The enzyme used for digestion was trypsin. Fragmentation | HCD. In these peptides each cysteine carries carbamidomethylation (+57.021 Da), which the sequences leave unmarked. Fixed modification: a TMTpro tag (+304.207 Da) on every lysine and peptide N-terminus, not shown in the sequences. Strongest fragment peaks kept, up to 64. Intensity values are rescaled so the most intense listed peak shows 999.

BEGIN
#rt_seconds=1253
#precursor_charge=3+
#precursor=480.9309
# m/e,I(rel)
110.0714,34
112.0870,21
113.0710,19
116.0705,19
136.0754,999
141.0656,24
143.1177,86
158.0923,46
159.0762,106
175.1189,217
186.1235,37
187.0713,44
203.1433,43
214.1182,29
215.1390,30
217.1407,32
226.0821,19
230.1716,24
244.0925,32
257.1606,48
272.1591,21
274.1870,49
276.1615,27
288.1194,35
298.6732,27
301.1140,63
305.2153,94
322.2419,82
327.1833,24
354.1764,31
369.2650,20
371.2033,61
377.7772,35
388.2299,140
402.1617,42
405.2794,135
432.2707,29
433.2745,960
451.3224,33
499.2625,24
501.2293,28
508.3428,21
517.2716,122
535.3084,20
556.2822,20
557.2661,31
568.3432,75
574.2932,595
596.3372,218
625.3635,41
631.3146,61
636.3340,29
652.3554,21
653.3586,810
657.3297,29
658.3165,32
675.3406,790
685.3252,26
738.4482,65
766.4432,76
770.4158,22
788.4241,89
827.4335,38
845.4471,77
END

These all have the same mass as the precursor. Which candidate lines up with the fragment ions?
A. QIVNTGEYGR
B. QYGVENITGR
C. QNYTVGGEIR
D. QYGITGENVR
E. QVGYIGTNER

Answer: D

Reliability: 0.99
Fragment annotation: 136.08 immonium Y, 433.27 b1, 653.36 b3, 675.34 y6, 574.29 y5, 596.34 b2, 175.12 y1, 388.23 y3, 405.28 a1, 517.27 y4, 159.08 int(TG), 305.22 tag ion, 788.42 y7, 845.45 y8, 766.44 b4, 568.34 a2, 738.45 a4, 301.11 int(GEN), 371.20 y3-NH3, 274.19 y2, 257.16 y2-NH3, 158.09 y1-NH3, 187.07 int(GE), 402.16 int(TGEN), 625.36 a3, 827.43 y8-H2O, 186.12 int(NV-CO), 288.12 int(TGE), 658.32 y6-NH3, 244.09 int(EN), 557.27 y5-NH3, 215.14 int(IT), 657.33 y6-H2O, 636.33 b3-NH3, 214.12 int(NV), 141.07 int(TG-H2O), 499.26 y4-H2O, 770.42 y7-H2O, 112.09 immonium R-NH3, 272.16 int(GIT), 556.28 y5-H2O, 226.08 int(EN-H2O)